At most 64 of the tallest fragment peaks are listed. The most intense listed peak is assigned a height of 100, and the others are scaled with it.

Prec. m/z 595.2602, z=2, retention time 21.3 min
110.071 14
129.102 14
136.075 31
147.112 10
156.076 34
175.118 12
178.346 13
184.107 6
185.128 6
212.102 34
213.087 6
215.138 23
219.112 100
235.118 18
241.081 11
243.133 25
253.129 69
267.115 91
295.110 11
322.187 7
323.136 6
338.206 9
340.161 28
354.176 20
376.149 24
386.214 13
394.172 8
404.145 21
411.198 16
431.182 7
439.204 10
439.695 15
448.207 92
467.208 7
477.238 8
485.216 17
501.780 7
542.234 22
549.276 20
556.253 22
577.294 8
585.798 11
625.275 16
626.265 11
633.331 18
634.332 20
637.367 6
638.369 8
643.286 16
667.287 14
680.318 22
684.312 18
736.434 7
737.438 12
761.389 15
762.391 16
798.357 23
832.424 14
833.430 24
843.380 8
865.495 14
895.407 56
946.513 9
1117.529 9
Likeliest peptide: YMPNQAMTPH
Reliability: almost certain
Alternative assignments: none
Modified residues: none
Elemental formula: C51H76N14O15S2
Calculated monoisotopic mass: 1188.5056 Da
Precursor error: +0.2 ppm
Explained intensity: 53%
Bonds covered: 8 of 9
Measured neutral mass: 1188.506 Da
Interpreted peaks: 110.071: imm H, 136.075: imm Y, 156.076: y1, 184.107: PN-CO internal, 212.102: PN internal, 235.118: y2-H2O, 253.129: y2, 267.115: a2, 295.110: b2, 340.161: PNQ internal, 354.176: y3, 411.198: PNQA internal, 439.204: y8-H2O++, 439.695: y8-NH3++, 448.207: y8++, 467.208: y4-H2O, 485.216: y4, 542.234: PNQAM internal, 556.253: y5, 643.286: PNQAMT internal, 667.287: y6-NH3, 684.312: y6, 798.357: y7, 895.407: y8

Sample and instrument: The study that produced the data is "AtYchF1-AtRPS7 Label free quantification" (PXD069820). Source species: Arabidopsis thaliana. Sample details: material: whole seedlings; time: 11 days old. Cleavage enzyme: trypsin. Acquisition: HCD on Orbitrap Fusion Lumos.